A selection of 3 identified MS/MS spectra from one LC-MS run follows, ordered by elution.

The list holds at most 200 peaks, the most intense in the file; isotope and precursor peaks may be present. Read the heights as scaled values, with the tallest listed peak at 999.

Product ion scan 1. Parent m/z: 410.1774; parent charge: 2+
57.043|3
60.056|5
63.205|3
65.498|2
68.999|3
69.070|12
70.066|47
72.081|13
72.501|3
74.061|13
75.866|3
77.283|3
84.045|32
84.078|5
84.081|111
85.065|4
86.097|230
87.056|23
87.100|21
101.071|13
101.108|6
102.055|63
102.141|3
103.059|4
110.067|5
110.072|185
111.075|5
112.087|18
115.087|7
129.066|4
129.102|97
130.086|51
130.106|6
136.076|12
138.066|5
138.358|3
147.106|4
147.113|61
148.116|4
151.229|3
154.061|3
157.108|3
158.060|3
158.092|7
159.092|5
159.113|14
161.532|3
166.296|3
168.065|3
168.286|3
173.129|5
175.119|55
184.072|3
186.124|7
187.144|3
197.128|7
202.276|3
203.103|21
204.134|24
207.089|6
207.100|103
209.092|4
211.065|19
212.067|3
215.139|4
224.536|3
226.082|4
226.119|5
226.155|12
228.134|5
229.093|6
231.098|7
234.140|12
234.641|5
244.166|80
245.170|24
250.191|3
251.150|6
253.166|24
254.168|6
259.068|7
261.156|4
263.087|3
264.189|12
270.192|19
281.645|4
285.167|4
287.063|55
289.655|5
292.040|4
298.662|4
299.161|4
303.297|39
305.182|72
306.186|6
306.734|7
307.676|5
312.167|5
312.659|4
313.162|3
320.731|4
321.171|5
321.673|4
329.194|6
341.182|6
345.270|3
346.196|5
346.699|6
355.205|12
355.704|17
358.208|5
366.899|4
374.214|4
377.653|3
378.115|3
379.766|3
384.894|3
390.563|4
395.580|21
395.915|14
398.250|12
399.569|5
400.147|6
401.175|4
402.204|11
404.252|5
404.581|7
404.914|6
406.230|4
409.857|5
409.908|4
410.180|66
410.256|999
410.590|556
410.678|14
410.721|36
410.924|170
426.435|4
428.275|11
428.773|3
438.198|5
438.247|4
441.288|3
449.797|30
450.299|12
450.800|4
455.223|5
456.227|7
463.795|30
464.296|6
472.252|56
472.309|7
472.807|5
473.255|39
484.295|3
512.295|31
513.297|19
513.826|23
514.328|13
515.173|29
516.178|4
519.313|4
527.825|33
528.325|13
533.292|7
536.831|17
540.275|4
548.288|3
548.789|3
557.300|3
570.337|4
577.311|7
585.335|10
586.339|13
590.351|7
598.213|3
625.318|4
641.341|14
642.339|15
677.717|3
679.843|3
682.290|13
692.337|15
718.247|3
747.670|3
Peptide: HC[Methylthio]LDTGK
Certainty: 0.99
Mods: methylthio (MMTS) blocking on C2; Monoisotopic mass: 818.3415 Da; Share of listed intensity explained: 25%
Fragment matches:
ion	m/z
T immonium	74.06
K-17 immonium	84.08
L/I immonium	86.10
L/I immonium+i	87.10
K immonium	101.11
H immonium	110.07
H immonium+i	111.08
y1-18	129.10
y1-17	130.09
y1-18+i	130.11
y1	147.11
y1+i	148.12
y2-18	186.12
y2	204.13
a2	259.07
b2	287.06
y3	305.18
y3+i	306.19
internal-C[Methylthio]LD	378.12
b3	400.15
precursor-18^2	401.18
precursor^2	410.18
precursor^2+i	410.68
b4	515.17
b4+i	516.18
y5	533.29
b5-18	598.21
y6	682.29
Looks chimeric with: IRQNEINNPK (3+), giving y2 244.17, b2 270.19, y3 358.21, b3 398.25, y4 472.25, b4 512.30, y5 585.34, b5 641.34

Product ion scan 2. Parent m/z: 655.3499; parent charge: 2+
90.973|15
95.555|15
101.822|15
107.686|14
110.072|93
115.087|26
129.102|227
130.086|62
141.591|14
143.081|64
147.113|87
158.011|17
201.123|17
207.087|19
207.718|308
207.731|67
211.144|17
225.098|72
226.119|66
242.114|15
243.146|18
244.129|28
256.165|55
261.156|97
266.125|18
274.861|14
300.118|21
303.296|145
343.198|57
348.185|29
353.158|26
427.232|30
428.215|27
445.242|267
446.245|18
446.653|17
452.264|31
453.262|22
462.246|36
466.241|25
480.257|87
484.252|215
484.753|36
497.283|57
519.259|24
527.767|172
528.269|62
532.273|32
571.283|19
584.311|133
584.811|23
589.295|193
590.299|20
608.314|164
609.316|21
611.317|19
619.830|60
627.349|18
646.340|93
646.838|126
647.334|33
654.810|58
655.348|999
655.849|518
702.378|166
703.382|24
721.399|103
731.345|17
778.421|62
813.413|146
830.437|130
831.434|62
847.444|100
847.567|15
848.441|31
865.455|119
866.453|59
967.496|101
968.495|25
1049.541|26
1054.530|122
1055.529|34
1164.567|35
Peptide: AALSHQLGSPSNK
Certainty: 0.90
Mods: none; Monoisotopic mass: 1308.6786 Da; Share of listed intensity explained: 86%
Fragment matches:
ion	m/z
H immonium	110.07
a2	115.09
y1-18	129.10
y1-17	130.09
b2	143.08
y1	147.11
internal-LS	201.12
internal-SH-18	207.09
internal-SH	225.10
internal-GSP	242.11
y2-18	243.15
y2-17	244.13
b3	256.17
y2	261.16
internal-HQ	266.13
b4	343.20
y3	348.19
internal-SHQ	353.16
y4-18	427.23
y4-17	428.22
y4	445.24
y4+i	446.25
a5	452.26
b5-18	462.25
internal-LSHQ	466.24
b5	480.26
y9^2	484.25
y9^2+i	484.75
y10-17^2	519.26
y10^2	527.77
y10^2+i	528.27
y5	532.27
y6-18	571.28
y11^2	584.31
y11^2+i	584.81
y6	589.30
y6+i	590.30
b6	608.31
b6+i	609.32
y12-17^2	611.32
y12^2	619.83
precursor-18^2	646.34
precursor-17^2	646.84
precursor-17^2+i	647.33
precursor^2	655.35
precursor^2+i	655.85
y7	702.38
y7+i	703.38
b7	721.40
b8	778.42
y8-17	813.41
y8	830.44
y8+i	831.43
b9-18	847.44
b9-18+i	848.44
b9	865.46
b9+i	866.45
y9	967.50
y9+i	968.50
b11	1049.54
y10	1054.53
y10+i	1055.53

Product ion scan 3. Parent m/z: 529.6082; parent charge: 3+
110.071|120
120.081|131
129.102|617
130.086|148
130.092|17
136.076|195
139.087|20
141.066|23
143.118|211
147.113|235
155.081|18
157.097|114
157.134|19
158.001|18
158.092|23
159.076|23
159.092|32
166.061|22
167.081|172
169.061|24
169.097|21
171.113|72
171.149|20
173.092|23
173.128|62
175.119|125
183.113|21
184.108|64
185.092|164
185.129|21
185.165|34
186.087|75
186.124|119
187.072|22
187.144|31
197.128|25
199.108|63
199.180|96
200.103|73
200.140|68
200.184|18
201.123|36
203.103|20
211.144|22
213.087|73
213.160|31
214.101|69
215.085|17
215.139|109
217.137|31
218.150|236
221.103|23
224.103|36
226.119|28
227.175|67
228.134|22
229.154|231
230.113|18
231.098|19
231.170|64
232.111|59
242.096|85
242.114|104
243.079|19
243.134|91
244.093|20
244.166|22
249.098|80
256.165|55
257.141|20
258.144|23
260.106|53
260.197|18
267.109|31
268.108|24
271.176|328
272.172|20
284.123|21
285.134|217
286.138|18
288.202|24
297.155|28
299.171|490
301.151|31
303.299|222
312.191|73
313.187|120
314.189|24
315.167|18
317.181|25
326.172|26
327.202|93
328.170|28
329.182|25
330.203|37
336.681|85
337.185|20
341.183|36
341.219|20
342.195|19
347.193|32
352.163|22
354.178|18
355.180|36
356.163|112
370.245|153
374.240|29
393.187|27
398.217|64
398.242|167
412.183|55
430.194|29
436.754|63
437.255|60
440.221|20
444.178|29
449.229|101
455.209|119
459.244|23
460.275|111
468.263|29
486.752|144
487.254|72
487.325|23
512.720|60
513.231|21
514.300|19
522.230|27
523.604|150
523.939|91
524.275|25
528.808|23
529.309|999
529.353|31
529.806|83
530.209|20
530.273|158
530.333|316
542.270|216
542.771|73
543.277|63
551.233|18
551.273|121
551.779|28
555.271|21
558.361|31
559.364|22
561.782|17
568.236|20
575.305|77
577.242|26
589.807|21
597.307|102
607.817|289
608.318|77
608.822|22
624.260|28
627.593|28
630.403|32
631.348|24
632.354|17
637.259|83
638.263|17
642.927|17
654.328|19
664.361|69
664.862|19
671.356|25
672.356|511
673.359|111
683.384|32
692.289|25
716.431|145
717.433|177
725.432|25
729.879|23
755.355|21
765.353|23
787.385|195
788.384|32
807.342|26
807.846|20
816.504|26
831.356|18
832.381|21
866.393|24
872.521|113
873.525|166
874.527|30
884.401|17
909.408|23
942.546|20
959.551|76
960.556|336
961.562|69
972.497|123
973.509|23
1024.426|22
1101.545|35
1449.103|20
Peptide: QMILEGKDPDLEAK
Certainty: 0.99
Mods: none; Monoisotopic mass: 1585.8022 Da; Share of listed intensity explained: 34%
Fragment matches:
ion	m/z
y1-18	129.10
y1-17	130.09
y1	147.11
y2-18	200.14
y2-17	201.12
y2	218.15
a2	232.11
b2-18	242.10
b2-17	243.08
b2	260.11
internal-EGK-18	297.16
internal-GKD	301.15
internal-EGK	315.17
internal-PDL	326.17
y6-17^2	328.17
y3-18	329.18
y6^2	336.68
y6^2+i	337.19
internal-KDP	341.18
y3	347.19
b3-18	355.18
b3-17	356.16
internal-EGKD	430.19
b8-18^2	449.23
y4	460.28
b4-18	468.26
y9^2	486.75
y9^2+i	487.25
precursor-18^3	523.60
precursor-18^3+i	523.94
precursor-18^3+2i	524.28
y10-18^2	542.27
y10-18^2+i	542.77
y10-18^2+2i	543.28
y10^2	551.27
y10^2+i	551.78
b10-18^2	555.27
y5	575.31
b5-18	597.31
y11^2	607.82
y11^2+i	608.32
y11^2+2i	608.82
b6-18	654.33
y12^2	664.36
y12^2+i	664.86
y6	672.36
y6+i	673.36
y13^2	729.88
y7	787.39
y7+i	788.38
y9	972.50
y9+i	973.51
y10	1101.55

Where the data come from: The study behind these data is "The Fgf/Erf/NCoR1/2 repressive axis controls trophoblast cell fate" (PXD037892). In terms of species, the sample is from Mus musculus. The study asks how Fgf/Erk signalling inhibition in mouse trophoblast stem cells turns the repressor Erf into a partner of the NCoR1/2 co-repressor complex to drive differentiation. Flag-tagged Erf or Tbl1x was pulled down from nuclear extracts of PD0325901-treated cells and interactors were identified by mass spectrometry. These two runs are Tbl1x-3xFlag pull-downs after PD treatment. Anti-FLAG M2 co-immunoprecipitation from nuclear extracts of Tbl1x-3xFlag trophoblast stem cells; on-bead trypsin/LysC digestion; nano RSLC coupled to Orbitrap Fusion Lumos or Q Exactive HF. Sample conditions: strain: TSGFP trophoblast stem cell line; material: trophoblast stem cells; genotype: Tbl1x-3xFlag overexpression; treatment: PD0325901; dose: 3 µM; extract: anti-FLAG co-immunoprecipitation of nuclear extract, on-bead digest; method: Q Exactive HF. Protease: trypsin. Fragmentation | HCD.